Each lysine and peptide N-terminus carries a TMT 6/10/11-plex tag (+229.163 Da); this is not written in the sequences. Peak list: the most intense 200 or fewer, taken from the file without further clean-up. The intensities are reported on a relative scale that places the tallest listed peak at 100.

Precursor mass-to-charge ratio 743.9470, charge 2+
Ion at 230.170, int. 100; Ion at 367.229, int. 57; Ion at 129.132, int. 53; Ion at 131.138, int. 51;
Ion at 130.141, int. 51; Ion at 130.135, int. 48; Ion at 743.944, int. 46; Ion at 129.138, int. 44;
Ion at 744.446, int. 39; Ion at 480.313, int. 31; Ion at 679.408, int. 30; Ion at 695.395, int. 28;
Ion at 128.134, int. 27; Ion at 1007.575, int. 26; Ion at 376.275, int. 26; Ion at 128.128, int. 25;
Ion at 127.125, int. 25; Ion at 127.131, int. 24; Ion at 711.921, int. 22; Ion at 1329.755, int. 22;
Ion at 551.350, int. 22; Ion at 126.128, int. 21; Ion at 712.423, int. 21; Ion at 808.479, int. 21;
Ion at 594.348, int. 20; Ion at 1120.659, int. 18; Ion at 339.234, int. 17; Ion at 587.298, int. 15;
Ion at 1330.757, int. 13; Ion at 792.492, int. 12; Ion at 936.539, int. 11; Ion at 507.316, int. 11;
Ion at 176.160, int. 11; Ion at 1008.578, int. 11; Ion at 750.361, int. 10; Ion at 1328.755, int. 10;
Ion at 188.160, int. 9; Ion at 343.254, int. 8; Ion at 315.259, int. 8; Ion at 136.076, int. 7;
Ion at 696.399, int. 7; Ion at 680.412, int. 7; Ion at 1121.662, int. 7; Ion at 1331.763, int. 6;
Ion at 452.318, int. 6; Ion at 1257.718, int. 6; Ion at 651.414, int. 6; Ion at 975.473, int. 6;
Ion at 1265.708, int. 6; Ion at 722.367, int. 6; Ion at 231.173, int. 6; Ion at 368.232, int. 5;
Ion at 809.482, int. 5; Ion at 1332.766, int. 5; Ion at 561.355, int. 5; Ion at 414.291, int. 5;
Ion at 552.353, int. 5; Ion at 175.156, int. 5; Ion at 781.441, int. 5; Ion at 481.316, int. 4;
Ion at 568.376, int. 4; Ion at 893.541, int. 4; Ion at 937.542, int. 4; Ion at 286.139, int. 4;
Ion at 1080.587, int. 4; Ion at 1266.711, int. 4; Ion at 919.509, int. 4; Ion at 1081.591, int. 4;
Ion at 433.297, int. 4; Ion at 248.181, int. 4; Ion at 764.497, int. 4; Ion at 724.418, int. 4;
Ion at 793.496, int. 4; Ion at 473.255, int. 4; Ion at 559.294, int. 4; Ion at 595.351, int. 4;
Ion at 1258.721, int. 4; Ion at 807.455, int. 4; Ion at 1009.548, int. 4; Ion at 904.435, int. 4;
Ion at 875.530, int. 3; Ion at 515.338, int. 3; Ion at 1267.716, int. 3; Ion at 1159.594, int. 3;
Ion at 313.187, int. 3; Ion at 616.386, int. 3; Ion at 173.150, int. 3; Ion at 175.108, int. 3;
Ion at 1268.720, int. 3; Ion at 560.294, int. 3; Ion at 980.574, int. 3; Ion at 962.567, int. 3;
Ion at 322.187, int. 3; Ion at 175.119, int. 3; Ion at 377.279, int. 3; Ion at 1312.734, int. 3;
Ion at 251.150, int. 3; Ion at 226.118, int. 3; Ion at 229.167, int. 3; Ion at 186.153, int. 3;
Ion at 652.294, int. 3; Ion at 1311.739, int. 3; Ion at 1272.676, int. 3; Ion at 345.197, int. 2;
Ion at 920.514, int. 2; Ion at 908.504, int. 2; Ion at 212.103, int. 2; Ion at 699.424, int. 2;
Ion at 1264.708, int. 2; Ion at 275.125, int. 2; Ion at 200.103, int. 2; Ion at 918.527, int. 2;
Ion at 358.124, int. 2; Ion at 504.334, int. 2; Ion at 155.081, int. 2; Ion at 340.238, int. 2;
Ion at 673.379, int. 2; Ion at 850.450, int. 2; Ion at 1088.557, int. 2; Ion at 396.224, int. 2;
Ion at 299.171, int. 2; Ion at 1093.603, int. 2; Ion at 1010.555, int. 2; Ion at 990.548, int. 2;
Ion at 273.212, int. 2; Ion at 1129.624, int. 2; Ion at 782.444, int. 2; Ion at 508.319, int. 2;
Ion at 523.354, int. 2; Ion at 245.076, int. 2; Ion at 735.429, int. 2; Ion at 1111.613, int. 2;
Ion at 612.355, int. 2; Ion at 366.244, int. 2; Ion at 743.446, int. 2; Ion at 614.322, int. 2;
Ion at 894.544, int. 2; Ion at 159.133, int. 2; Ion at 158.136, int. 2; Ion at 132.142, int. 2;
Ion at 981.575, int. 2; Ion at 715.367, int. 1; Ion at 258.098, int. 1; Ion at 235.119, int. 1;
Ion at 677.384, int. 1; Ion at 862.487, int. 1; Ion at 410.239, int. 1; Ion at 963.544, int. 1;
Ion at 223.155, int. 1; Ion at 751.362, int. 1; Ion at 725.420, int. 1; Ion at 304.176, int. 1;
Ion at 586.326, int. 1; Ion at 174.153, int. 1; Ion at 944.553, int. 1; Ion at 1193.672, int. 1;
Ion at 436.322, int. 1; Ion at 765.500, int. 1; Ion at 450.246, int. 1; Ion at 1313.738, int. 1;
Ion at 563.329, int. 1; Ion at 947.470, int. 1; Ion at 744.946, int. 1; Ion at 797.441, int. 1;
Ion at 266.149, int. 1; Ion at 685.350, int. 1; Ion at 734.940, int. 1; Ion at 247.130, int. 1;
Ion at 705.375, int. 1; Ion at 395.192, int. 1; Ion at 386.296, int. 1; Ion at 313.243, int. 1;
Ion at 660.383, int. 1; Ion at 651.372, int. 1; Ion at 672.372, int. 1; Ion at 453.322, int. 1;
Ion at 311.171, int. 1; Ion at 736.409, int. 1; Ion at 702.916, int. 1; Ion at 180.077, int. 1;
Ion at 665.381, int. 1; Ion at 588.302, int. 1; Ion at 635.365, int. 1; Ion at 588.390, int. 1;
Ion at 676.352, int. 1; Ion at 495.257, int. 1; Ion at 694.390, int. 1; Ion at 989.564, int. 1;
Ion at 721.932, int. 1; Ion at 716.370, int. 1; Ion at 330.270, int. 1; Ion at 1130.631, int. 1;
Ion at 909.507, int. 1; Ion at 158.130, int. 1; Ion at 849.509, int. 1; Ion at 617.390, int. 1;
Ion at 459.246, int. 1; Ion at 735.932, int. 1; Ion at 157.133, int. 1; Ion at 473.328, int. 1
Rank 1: HLAQITSMK
Confidence: 99%
Modified residues: only the fixed ones | Molecular formula: C60[13C]8H117N15[15N]2O17S | Mass error: +3.4 ppm | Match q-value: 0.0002 | Protein match: Chitinase-like protein Idgf3 (Idgf3, Q8MLZ7)
Interpreted peaks:
  376.28 y1
  507.32 y2
  594.35 y3
  695.40 y4
  808.48 y5
  936.54 y6
  1007.58 y7
  1120.66 y8
  367.23 b1
  480.31 b2
  551.35 b3
  679.41 b4
  792.49 b5
  893.54 b6
  980.57 b7
  1111.61 b8
  677.38 y4-H2O
  918.53 y6-H2O
  919.51 y6-NH3
  989.56 y7-H2O
  990.55 y7-NH3
  875.53 b6-H2O
  962.57 b7-H2O
  963.54 b7-NH3
  1093.60 b8-H2O
  339.23 a1
  452.32 a2
  523.35 a3
  651.41 a4
  764.50 a5
  734.94 precursor-H2O++
  735.43 precursor-NH3++
  743.94 precursor++
  200.10 internal AQ
  313.19 internal LAQ
  230.17 whole tag
  126.13 tag reporter
  127.13 tag reporter
  127.13 tag reporter
  128.13 tag reporter
  128.13 tag reporter
  129.13 tag reporter
  129.14 tag reporter
  130.14 tag reporter
  130.14 tag reporter
  131.14 tag reporter
  132.14 tag reporter M+1
  231.17 whole tag M+1
  340.24 a1 M+1
  368.23 b1 M+1
  377.28 y1 M+1
  453.32 a2 M+1
  481.32 b2 M+1
  508.32 y2 M+1
  552.35 b3 M+1
  595.35 y3 M+1
  680.41 b4 M+1
  696.40 y4 M+1
  735.93 precursor-NH3++ M+1
  744.45 precursor++ M+1
  744.95 precursor++ M+2
  765.50 a5 M+1
  793.50 b5 M+1
  809.48 y5 M+1
  894.54 b6 M+1
  920.51 y6-NH3 M+1
  937.54 y6 M+1
  981.58 b7 M+1
  1008.58 y7 M+1
  1121.66 y8 M+1

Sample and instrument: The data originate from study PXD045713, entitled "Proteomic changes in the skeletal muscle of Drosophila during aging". The origin of the sample is Drosophila melanogaster. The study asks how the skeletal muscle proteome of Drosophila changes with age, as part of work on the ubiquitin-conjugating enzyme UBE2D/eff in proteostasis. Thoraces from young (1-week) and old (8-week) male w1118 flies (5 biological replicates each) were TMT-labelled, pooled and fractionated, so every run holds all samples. The sample: run type: fraction series; strain: w1118; material: thorax (skeletal muscle), male; mixed conditions: age 1 week and 8 weeks; fraction: 8. Digested with trypsin. Run on Orbitrap Fusion, fragmented with HCD.